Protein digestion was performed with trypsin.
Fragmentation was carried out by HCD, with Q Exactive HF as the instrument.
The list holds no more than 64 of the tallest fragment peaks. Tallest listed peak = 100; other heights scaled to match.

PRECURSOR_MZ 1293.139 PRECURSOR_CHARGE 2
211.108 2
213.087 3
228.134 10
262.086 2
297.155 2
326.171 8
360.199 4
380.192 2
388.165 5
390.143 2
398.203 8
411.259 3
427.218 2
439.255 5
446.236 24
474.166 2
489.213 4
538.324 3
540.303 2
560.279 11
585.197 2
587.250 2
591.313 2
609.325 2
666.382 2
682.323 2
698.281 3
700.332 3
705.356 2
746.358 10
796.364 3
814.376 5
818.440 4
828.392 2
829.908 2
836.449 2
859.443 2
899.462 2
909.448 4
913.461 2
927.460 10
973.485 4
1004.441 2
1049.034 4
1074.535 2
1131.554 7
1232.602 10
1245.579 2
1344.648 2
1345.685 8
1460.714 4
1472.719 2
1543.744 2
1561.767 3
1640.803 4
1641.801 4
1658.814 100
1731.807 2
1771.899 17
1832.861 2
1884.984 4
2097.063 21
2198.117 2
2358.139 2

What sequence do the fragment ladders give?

The precursor sits at m/z 1293.139 with charge 2+, so the neutral mass is 2584.263 Da.

The y ions, taken from the C-terminus, build up from water plus a proton (19.018):
y? 446.236: +427.218 = a gap (residues unknown)
y? 560.279: +114.043 = N
y? 746.358: +186.079 = W
y? 859.443: +113.085 = L/I
y? 973.485: +114.042 = N
y? 1074.535: +101.050 = T
y? 1131.554: +57.019 = G
y? 1232.602: +101.048 = T
y? 1345.685: +113.083 = L/I
y? 1460.714: +115.029 = D
y? 1561.767: +101.053 = T
y? 1658.814: +97.047 = P
y? 1771.899: +113.085 = L/I
y? 1884.984: +113.085 = L/I
y? 2097.063: +212.079 = a gap that fits D + P (order open)
y? 2198.117: +101.054 = T
y? 2358.139: +160.022 = C(+57.02)
MH+ minus the last y ion: 227.13 = a gap that fits A + R, or L/I + N, or Q + V (order open)

b series, N-terminal residue first, counted from a proton (1.007):
b2 228.134: +227.127 = a gap that fits A + R, or L/I + N, or Q + V (order open)
b3 388.165: +160.031 = C(+57.02)
b4 489.213: +101.048 = T
b? 814.376: +325.163 = a gap (residues unknown)
b? 927.460: +113.084 = L/I

What the steps support is [227.127]C[Carbamidomethyl]T[212.079]LLPTDLTGTNLWN[427.218]; they leave the rest open. L stands for leucine or isoleucine, which have the same mass.

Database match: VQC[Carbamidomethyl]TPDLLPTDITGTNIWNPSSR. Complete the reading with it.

VQ accounts for the 227.127 gap (calc. 227.127).
PD accounts for the 212.079 gap (calc. 212.080).
PSSR accounts for the 427.218 gap (calc. 427.218).
Total: 2584.259 Da calculated, 2584.263 Da from the precursor.

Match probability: 0.99
Peak annotations:
b2-NH3: 211.11
PD internal: 213.09
b2: 228.13
C[Carbamidomethyl]T internal: 262.09
PDL internal: 326.17
b3: 388.17
QC[Carbamidomethyl]T internal: 390.14
TPDL internal: 427.22
PDLL internal: 439.26
y4: 446.24
C[Carbamidomethyl]TPD internal: 474.17
b4: 489.21
y5: 560.28
y6: 746.36
b7-H2O: 796.36
b7: 814.38
y15++: 829.91
y7: 859.44
a8: 899.46
b8-H2O: 909.45
b8: 927.46
y8: 973.49
y19++: 1049.03
y9: 1074.54
y10: 1131.55
y11: 1232.60
y12: 1345.69
y13: 1460.71
y14-H2O: 1543.74
y14: 1561.77
y15-H2O: 1640.80
y15-NH3: 1641.80
y15: 1658.81
y16: 1771.90
y17: 1884.98
y19: 2097.06
y20: 2198.12
y21: 2358.14